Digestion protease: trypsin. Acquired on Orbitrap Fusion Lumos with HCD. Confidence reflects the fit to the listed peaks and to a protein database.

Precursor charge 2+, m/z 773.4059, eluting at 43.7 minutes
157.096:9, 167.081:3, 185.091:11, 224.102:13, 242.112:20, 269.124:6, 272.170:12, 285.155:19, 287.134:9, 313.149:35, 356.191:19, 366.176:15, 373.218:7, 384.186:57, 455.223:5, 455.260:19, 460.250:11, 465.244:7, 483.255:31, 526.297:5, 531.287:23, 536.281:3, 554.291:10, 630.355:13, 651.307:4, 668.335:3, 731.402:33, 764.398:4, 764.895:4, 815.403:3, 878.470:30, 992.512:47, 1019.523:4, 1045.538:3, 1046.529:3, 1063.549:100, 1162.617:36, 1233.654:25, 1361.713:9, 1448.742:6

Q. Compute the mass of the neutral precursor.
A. That works out to 1544.797 Da: (m/z − 1.00728) × 2.

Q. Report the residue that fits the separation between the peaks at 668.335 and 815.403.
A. The observed gap, 147.068, agrees with the residue mass of phenylalanine (F), 147.068.

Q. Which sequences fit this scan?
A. PSGAAVANFTVASTPR
Match confidence: 0.99
Other candidates: nothing close

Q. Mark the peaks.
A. 157.10 [a2]; 167.08 [b2-H2O]; 185.09 [b2]; 224.10 [b3-H2O]; 242.11 [b3]; 272.17 [y2]; 285.16 [a4]; 287.13 [SGAA internal]; 313.15 [b4]; 356.19 [y3-NH3]; 366.18 [b5-H2O]; 373.22 [y3]; 384.19 [b5]; 455.26 [a6]; 460.25 [y4]; 465.24 [b6-H2O]; 483.26 [b6]; 526.30 [a7]; 531.29 [y5]; 536.28 [b7-H2O]; 554.29 [b7]; 630.36 [y6]; 651.31 [b8-NH3]; 668.34 [b8]; 731.40 [y7]; 764.40 [parent-H2O++]; 764.90 [parent-NH3++]; 815.40 [b9]; 878.47 [y8]; 992.51 [y9]; 1045.54 [y10-H2O]; 1046.53 [y10-NH3]; 1063.55 [y10]; 1162.62 [y11]; 1233.65 [y12]; 1361.71 [y14]; 1448.74 [y15]

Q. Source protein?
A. Single-stranded DNA-binding protein (ssb, Q9AFI5), residues 23 to 38.